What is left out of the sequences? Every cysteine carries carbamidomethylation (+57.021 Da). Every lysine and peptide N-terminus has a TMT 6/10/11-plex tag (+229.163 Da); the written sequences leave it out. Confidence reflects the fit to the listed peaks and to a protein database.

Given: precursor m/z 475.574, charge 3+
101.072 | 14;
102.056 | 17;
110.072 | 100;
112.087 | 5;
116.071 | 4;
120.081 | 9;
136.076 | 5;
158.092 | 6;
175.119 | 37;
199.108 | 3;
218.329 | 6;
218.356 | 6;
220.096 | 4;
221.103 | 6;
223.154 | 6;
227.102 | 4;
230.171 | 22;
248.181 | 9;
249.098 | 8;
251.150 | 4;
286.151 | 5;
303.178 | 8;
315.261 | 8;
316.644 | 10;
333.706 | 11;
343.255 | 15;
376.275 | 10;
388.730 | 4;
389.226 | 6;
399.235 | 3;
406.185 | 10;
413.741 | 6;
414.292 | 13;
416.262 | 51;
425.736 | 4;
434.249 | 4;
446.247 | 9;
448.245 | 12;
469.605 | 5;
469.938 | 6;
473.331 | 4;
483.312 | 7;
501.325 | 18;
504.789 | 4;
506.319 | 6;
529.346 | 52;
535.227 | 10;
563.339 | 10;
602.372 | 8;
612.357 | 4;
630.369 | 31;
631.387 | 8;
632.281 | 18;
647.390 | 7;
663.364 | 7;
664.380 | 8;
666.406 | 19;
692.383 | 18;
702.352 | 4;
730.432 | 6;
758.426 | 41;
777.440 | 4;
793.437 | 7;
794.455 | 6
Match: IYGETPEACR
Est. probability: 0.99
Modifications: only the fixed ones | Chemical formula: C58[13C]4H98N15[15N]O20S | Calculated mass: 1423.6969 Da | Backbone bonds with an ion: 8 of 9 | Precursor neutral mass: 1423.700 Da | Residues the ladder does not order: A8-C9
Assigned peaks:
101.072 | 14 "?";
102.056 | 17 "immonium E";
110.072 | 100 "?";
112.087 | 5 "immonium R-NH3";
116.071 | 4 "?";
120.081 | 9 "?";
136.076 | 5 "immonium Y";
158.092 | 6 "y1-NH3";
175.119 | 37 "y1";
199.108 | 3 "?";
218.329 | 6 "?";
218.356 | 6 "?";
220.096 | 4 "?";
221.103 | 6 "?";
223.154 | 6 "?";
227.102 | 4 "?";
230.171 | 22 "whole tag";
248.181 | 9 "?";
249.098 | 8 "?";
251.150 | 4 "?";
286.151 | 5 "?";
303.178 | 8 "?";
315.261 | 8 "a1";
316.644 | 10 "y5^2+";
333.706 | 11 "?";
343.255 | 15 "b1";
376.275 | 10 "?";
388.730 | 4 "?";
389.226 | 6 "?";
399.235 | 3 "?";
406.185 | 10 "y3";
413.741 | 6 "?";
414.292 | 13 "?";
416.262 | 51 "?";
425.736 | 4 "?";
434.249 | 4 "?";
446.247 | 9 "?";
448.245 | 12 "?";
469.605 | 5 "?";
469.938 | 6 "?";
473.331 | 4 "?";
483.312 | 7 "?";
501.325 | 18 "?";
504.789 | 4 "?";
506.319 | 6 "b2";
529.346 | 52 "?";
535.227 | 10 "y4";
563.339 | 10 "b3";
602.372 | 8 "?";
612.357 | 4 "?";
630.369 | 31 "?";
631.387 | 8 "?";
632.281 | 18 "y5";
647.390 | 7 "?";
663.364 | 7 "?";
664.380 | 8 "?";
666.406 | 19 "?";
692.383 | 18 "b4";
702.352 | 4 "?";
730.432 | 6 "?";
758.426 | 41 "?";
777.440 | 4 "?";
793.437 | 7 "b5";
794.455 | 6 "?"

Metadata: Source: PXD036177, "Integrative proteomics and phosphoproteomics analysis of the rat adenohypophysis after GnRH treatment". Biological source: Rattus norvegicus. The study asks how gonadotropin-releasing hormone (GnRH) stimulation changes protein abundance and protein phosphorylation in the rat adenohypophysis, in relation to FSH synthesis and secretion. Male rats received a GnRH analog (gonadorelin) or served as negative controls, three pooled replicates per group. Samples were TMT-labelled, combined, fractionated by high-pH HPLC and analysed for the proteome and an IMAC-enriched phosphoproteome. Conditions of this sample: material: adenohypophysis; multiplexed conditions: negative control and GnRH (gonadorelin) treated. Protease: trypsin. The measurements used Q Exactive HF as the mass spectrometer and HCD for fragmentation.